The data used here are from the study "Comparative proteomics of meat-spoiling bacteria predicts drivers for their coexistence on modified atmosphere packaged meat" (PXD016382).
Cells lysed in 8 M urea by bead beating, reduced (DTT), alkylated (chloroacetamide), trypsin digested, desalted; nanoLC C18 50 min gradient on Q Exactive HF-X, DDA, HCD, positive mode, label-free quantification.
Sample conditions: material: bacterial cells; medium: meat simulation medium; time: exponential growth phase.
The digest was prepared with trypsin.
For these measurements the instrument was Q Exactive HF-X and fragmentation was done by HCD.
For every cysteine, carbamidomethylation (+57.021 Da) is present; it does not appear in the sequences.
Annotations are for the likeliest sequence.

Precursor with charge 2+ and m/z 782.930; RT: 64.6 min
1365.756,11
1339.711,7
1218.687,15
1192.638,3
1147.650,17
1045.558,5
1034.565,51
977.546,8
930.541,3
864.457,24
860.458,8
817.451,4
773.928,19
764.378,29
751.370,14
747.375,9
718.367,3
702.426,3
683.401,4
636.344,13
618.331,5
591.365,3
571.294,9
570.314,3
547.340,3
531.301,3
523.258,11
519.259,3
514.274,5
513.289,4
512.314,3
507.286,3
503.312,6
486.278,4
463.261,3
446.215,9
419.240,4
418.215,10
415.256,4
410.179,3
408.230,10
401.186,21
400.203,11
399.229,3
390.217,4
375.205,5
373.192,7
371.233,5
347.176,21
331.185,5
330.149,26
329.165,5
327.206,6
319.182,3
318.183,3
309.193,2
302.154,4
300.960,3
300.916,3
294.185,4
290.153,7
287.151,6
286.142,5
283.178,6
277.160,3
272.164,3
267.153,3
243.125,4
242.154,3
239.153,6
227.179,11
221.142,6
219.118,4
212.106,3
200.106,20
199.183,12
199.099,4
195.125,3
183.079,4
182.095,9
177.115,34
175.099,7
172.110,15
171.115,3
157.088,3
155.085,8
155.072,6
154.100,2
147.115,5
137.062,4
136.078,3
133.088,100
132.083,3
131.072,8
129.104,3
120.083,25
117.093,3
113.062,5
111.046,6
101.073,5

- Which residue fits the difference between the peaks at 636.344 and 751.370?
  The spacing of 115.026 matches aspartate (D), whose residue mass is 115.027.

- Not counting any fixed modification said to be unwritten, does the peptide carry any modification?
  No, nothing to report.

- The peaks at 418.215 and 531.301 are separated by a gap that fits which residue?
  The separation is 113.086, consistent with leucine or isoleucine (L/I) at residue mass 113.084.

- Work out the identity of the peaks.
  a1 = 101.07, imm F = 120.08, y1-H2O = 129.10, y1 = 147.12, internal LG = 171.12, a2 = 172.11, b2-H2O = 182.10, b2-NH3 = 183.08, internal IL-CO = 199.18, b2 = 200.11, internal IL = 227.18, internal ALG = 242.15, y2-NH3 = 277.16, internal AFA = 290.15, y2 = 294.19, a3 = 319.18, b3-H2O = 329.17, b3-NH3 = 330.15, b3 = 347.18, y3-H2O = 390.22, internal GILD = 399.23, b4-H2O = 400.20, b4-NH3 = 401.19, y3 = 408.23, b4 = 418.22, b5-H2O = 513.29, b5-NH3 = 514.27, y4 = 523.26, b5 = 531.30, b6-H2O = 570.31, b6-NH3 = 571.29, y5-H2O = 618.33, y5 = 636.34, b7-H2O = 683.40, y6 = 751.37, parent-H2O++ = 773.93, y7 = 864.46, y8 = 977.55, y9 = 1034.57, y10 = 1147.65, y11 = 1218.69, y12 = 1365.76

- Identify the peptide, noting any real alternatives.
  {"QAFALGILDIDNFK": 0.99}

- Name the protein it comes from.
  GGDEF domain-containing protein (MX635_02380, A0AAW8R608, Carnobacterium divergens), residues 245 to 258 (not unique: other genes encoding it, 1).

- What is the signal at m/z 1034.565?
  m/z 1034.565 is due to y9, that is, the last 9 residues (GILDIDNFK), charge 1+.

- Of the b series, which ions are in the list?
  b2, b3, b4 and b5.